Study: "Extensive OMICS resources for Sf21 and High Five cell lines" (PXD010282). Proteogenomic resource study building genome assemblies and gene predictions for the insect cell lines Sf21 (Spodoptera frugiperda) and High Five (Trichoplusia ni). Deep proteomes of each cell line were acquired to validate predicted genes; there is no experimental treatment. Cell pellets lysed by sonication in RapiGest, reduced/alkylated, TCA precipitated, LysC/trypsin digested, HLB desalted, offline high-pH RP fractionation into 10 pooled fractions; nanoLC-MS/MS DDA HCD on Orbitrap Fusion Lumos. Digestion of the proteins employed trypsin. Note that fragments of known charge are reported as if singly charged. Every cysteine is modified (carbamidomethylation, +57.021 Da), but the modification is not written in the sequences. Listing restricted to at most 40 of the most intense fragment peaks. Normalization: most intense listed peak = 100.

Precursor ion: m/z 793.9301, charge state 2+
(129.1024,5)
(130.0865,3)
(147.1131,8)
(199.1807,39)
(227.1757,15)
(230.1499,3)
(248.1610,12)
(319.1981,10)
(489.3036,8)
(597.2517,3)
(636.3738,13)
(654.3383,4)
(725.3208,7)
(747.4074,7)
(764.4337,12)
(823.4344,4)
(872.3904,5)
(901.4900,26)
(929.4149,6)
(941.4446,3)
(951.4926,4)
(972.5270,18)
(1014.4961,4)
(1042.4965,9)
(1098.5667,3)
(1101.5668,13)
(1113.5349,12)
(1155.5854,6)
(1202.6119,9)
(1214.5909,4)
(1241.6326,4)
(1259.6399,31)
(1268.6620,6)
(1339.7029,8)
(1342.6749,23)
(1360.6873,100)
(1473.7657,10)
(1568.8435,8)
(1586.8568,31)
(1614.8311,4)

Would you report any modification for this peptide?
No.

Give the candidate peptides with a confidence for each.
LITGTEAHQFGLATK [99%]

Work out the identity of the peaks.
y1-H2O (129.1024), y1-NH3 (130.0865), y1 (147.1131), a2 (199.1807), b2 (227.1757), y2-H2O (230.1499), y2 (248.1610), y3 (319.1981), y5 (489.3036), y6 (636.3738), y7-NH3 (747.4074), y7 (764.4337), b8 (823.4344), y8 (901.4900), b9 (951.4926), y9 (972.5270), b10 (1098.5667), y10 (1101.5668), b11 (1155.5854), y11 (1202.6119), y12-H2O (1241.6326), y12 (1259.6399), b12 (1268.6620), b13 (1339.7029), y13-H2O (1342.6749), y13 (1360.6873), y14 (1473.7657), parent (1586.8568)

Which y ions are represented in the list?
y1, y2, y3, y5, y6, y7, y8, y9, y10, y11, y12, y13 and y14.

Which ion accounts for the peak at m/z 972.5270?
It is y9 at m/z 972.5270: the last 9 residues (AHQFGLATK), charge 1+.